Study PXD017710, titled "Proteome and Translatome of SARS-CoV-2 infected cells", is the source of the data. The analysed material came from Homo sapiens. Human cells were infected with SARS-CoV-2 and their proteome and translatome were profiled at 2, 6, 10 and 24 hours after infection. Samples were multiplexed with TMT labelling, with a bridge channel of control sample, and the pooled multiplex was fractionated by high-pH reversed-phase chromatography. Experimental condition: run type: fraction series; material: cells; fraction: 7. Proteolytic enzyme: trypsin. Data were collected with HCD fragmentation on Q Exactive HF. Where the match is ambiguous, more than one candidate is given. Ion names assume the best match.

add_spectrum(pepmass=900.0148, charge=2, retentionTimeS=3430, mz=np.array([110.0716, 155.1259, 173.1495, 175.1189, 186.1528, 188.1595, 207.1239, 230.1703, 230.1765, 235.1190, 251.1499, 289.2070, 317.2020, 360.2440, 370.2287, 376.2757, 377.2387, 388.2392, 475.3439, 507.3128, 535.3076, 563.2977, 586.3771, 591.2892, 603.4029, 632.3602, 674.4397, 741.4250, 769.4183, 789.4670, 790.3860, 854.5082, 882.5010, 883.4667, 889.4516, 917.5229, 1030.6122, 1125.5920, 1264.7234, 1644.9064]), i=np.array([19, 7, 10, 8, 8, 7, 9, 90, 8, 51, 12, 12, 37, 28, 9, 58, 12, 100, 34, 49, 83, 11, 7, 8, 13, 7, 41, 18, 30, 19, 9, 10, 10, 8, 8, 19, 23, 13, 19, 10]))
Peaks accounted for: 376.2757 [y1], 475.3439 [y2], 603.4029 [y3], 674.4397 [y4], 789.4670 [y5], 917.5229 [y6], 1030.6122 [y7], 1264.7234 [y9], 317.2020 [b1], 388.2392 [b2], 535.3076 [b3], 632.3602 [b4], 769.4183 [b5], 882.5010 [b6], 1125.5920 [b8], 563.2977 [b8²⁺], 586.3771 [y3-NH3], 370.2287 [b2-H2O], 289.2070 [a1], 360.2440 [a2], 507.3128 [a3], 741.4250 [a5], 854.5082 [a6], 207.1239 [int. PH-CO], 235.1190 [int. PH], 251.1499 [int. HL], 591.2892 [int. PHLQD], 110.0716 [imm H], 230.1703 [tag ion]
Suggested sequence: (tmt)-SAFPHLQDAQVK(tmt) (almost certain)
Mods: a TMT 6/10/11-plex tag on the N-terminus and a TMT 6/10/11-plex tag on K12
Chemical formula: C76[13C]8H133N19[15N]2O22
Theoretical neutral mass: 1798.0143 Da
Error: +0.4 ppm
Intensity explained: 90%
Cleavages seen: 11 of 11
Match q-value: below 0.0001
From protein: Exportin-1 (XPO1, O14980)
Protein positions: 984-995
Species: Homo sapiens
Order not shown by the fragments: none